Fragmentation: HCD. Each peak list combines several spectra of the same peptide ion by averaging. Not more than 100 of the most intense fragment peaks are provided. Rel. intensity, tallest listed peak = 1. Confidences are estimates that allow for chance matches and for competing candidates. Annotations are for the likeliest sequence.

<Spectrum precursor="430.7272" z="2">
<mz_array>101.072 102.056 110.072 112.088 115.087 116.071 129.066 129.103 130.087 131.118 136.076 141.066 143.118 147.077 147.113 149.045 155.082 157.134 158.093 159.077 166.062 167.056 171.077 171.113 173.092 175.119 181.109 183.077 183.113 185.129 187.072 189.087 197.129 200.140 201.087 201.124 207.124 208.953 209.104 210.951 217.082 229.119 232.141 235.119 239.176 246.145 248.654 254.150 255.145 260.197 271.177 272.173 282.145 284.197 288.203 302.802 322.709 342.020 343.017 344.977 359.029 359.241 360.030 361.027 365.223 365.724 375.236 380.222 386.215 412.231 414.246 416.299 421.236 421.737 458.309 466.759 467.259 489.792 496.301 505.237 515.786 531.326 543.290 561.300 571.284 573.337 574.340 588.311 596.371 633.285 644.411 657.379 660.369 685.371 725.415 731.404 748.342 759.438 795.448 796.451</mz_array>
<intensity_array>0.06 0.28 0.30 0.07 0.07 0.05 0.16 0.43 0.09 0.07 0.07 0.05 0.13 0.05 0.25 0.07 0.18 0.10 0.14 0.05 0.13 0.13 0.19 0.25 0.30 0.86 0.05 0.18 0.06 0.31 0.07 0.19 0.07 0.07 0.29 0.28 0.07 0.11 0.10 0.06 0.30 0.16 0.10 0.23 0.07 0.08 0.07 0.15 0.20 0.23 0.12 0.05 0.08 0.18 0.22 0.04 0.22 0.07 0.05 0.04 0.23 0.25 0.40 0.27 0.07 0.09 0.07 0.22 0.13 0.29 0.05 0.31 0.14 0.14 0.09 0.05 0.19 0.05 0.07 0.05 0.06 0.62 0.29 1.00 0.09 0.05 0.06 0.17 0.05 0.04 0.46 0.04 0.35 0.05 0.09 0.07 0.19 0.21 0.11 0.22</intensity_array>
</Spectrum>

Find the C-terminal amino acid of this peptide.
R, that is, arginine.

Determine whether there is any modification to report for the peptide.
No, there is none to report.

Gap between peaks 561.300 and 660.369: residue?
Gap 99.069: valine (V), residue mass 99.068.

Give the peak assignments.
a1 at 102.056, immonium R-NH3 at 112.088, y1-NH3 at 158.093, a2 at 173.092, y1 at 175.119, b2-H2O at 183.077, b2 at 201.087, y2-NH3 at 271.177, b3-H2O at 282.145, y2 at 288.203, y3 at 375.236, y4-H2O at 414.246, y5-H2O at 543.290, y5 at 561.300, y6 at 660.369, y7 at 731.404

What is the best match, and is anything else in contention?
  EAVEGSLR (prob. 99%)

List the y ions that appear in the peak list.
y1, y2, y3, y5, y6 and y7.